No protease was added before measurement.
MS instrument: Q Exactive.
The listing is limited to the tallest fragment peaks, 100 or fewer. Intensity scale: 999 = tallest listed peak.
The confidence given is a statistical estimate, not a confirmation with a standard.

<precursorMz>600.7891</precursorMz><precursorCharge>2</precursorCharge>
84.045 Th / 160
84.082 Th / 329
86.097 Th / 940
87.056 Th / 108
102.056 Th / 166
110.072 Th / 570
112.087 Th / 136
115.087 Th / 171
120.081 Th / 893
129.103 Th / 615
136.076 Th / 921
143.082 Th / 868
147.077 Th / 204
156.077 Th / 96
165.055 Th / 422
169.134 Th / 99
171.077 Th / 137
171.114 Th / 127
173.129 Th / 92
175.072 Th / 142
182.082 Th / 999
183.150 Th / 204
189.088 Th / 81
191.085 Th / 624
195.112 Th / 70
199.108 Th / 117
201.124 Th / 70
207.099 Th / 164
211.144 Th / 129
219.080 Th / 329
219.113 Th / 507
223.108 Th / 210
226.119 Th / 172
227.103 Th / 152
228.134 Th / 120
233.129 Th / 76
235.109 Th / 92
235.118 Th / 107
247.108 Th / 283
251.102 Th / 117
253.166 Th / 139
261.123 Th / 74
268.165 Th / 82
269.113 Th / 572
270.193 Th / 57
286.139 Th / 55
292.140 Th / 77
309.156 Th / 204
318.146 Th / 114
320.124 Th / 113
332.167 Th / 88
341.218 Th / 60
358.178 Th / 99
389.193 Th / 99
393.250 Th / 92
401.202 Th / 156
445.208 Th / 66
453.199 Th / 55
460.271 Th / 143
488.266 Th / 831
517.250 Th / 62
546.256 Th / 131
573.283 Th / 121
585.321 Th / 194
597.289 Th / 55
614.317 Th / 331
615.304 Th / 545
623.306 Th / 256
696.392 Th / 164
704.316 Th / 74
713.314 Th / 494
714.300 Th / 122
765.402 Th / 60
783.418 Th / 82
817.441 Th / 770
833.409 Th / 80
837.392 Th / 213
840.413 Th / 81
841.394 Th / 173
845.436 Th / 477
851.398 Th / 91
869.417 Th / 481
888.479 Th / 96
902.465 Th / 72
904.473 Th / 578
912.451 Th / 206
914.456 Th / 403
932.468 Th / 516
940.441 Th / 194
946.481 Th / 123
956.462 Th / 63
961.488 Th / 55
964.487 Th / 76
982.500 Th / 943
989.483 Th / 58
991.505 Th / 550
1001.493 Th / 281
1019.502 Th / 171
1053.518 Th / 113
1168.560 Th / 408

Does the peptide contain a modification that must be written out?
No, none.

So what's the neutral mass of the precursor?
Using (m/z − 1.00728) × 2, the mass is 1199.564 Da.

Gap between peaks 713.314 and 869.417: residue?
The interval measures 156.103 and matches arginine (R), residue mass 156.101.

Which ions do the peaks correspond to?
mz,ion
86.097,imm. L/I
112.087,imm. R-NH3
136.076,imm. Y
182.082,y1
191.085,a2
219.080,b2
251.102,y2-H2O
269.113,y2
332.167,b3
358.178,int(PPY)
445.208,int(PPYS)
460.271,a4
488.266,b4
585.321,b5
713.314,y6
817.441,a7
845.436,b7
869.417,y7
904.473,a8
914.456,b8-H2O
932.468,b8
964.487,y8-H2O
982.500,y8
991.505,a9
1001.493,b9-H2O
1019.502,b9

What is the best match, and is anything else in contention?
SMIRPPYSSY
Confidence: 0.99

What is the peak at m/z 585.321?
m/z 585.321 represents b5, namely the first 5 residues (SMIRP), charge 1+.

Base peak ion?
The m/z 182.082 peak is y1, meaning the last residue (Y), charge 1+.